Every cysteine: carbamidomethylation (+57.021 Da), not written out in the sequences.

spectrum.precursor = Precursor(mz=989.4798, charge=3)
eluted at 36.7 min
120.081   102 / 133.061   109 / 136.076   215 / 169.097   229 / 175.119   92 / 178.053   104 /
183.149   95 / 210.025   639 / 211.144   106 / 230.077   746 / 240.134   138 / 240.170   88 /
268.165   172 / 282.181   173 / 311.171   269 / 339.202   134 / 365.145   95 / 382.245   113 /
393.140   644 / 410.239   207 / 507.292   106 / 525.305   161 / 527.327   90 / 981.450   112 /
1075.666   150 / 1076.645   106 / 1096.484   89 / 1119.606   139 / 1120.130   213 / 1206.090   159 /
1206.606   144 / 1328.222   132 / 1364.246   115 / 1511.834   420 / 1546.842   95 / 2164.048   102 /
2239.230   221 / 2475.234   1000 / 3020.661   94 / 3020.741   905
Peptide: DNYVPDVSALQVDLIEVDSDTKDM[+15.9949]LR, 90%
Elemental formula: C126H204N32O48S
Theoretical neutral mass: 2965.4226 Da
Precursor mass error: -1.7 ppm
Explained intensity: 34%
Bonds covered: 7 of 25
From protein: Ribosomal protein S17, putative (ACA1_181970, L8HA34)
Protein positions: 82-107
Protein's organism: Acanthamoeba castellanii
Precursor neutral mass: 2965.418 Da
Order not fixed by the main ion series: D1-N2, P5-V7, S8-V17, S19-L25
Fragment ions:
175.119 y1
981.450 y8
1096.484 y9
2164.048 y19
2475.234 y22
230.077 b2
393.140 b3
365.145 a3
136.076 Imm-Y

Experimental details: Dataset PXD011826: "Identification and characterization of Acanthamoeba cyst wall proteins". Source organism: Acanthamoeba castellanii str. Neff. Experimental condition: strain: Neff; material: purified mature cyst walls. The protease used was trypsin.